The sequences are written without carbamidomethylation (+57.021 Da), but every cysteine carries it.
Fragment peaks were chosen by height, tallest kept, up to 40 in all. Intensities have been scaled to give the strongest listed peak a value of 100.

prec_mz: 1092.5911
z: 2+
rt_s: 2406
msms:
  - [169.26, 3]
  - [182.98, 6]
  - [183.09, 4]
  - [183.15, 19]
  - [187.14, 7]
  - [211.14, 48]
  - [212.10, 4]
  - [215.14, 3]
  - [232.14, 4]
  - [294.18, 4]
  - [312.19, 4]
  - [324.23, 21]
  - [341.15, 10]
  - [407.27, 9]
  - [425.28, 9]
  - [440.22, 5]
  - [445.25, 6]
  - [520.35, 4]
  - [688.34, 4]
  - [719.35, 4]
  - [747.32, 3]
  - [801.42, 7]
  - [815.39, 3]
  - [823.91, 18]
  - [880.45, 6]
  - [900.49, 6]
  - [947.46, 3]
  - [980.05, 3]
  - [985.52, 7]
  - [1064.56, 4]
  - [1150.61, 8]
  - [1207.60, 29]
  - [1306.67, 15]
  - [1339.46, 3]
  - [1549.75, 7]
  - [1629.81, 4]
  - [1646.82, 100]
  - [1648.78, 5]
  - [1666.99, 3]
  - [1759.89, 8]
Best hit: TIPLLPNEVGSYVLNENVGR, 99%
Chemical formula: C97H158N26O31
Bonds covered: 13 of 19
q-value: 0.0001
Order not fixed by the main ion series: T1-I2, N7-E8, S11-Y12, N15-E16, N17-V18, G19-R20
Peak identities: [(1646.82, "y15"), (211.14, "internal IP"), (1207.60, "y11"), (324.23, "internal IPL"), (183.15, "internal IP-CO"), (823.91, "y15 2+"), (1306.67, "y12"), (341.15, "internal PNE"), (407.27, "b4-H2O"), (425.28, "b4"), (1150.61, "y10"), (1759.89, "y16"), (801.42, "y7"), (187.14, "a2"), (985.52, "y18 2+"), (1549.75, "y14"), (880.45, "y16 2+"), (445.25, "y4"), (900.49, "y8"), (688.34, "y6"), (520.35, "b5-H2O"), (1629.81, "y15-NH3"), (312.19, "b3"), (212.10, "internal PN"), (294.18, "b3-H2O"), (232.14, "y2"), (815.39, "y15-NH3 2+"), (215.14, "b2")]

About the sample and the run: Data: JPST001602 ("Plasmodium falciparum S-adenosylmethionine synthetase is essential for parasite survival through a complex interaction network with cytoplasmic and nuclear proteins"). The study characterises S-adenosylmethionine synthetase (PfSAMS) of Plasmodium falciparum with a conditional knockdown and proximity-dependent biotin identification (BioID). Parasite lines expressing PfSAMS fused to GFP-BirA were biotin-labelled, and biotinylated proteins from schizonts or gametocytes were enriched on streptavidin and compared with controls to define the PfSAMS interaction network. Conditions of this sample: organism: Plasmodium falciparum; strain: NF54; extract: streptavidin pull-down of biotinylated proteins; method: nanoLC-MS/MS Orbitrap Exploris 480 DDA positive mode. The enzyme used for digestion was trypsin. The spectra were recorded with HCD fragmentation.